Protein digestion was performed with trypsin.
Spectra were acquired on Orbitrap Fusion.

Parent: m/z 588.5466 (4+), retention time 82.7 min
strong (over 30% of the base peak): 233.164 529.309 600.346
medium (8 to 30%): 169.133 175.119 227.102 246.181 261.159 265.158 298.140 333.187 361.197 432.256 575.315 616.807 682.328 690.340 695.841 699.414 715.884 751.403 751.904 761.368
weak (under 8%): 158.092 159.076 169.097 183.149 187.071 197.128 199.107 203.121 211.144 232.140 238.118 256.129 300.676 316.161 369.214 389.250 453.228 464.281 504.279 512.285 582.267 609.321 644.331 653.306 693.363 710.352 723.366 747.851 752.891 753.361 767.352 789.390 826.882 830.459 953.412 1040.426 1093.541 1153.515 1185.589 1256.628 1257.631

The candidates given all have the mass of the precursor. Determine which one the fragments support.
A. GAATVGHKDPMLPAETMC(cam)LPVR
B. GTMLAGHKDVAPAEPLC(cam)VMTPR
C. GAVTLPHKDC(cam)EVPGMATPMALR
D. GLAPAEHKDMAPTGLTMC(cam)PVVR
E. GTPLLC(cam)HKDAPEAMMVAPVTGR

Select E (GTPLLC(cam)HKDAPEAMMVAPVTGR). Number of matched b and y ions: 1 for A, 2 for B, 1 for C, 2 for D and 17 for E.

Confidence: secure
Peaks accounted for: [(175.119, "y1"), (232.140, "y2"), (333.187, "y3"), (432.256, "y4"), (529.309, "y5"), (265.158, "y5 2+"), (600.346, "y6"), (300.676, "y6 2+"), (699.414, "y7"), (830.459, "y8"), (159.076, "b2"), (256.129, "b3"), (369.214, "b4"), (1093.541, "b10"), (695.841, "b13 2+"), (761.368, "b14 2+"), (826.882, "b15 2+"), (158.092, "y1-NH3"), (316.161, "y3-NH3"), (512.285, "y5-NH3"), (238.118, "b3-H2O"), (169.097, "int AP"), (169.133, "int PV-CO"), (183.149, "int PL-CO"), (187.071, "int DA"), (197.128, "int PV"), (199.107, "int TP"), (211.144, "int PL"), (227.102, "int PE"), (298.140, "int APE")]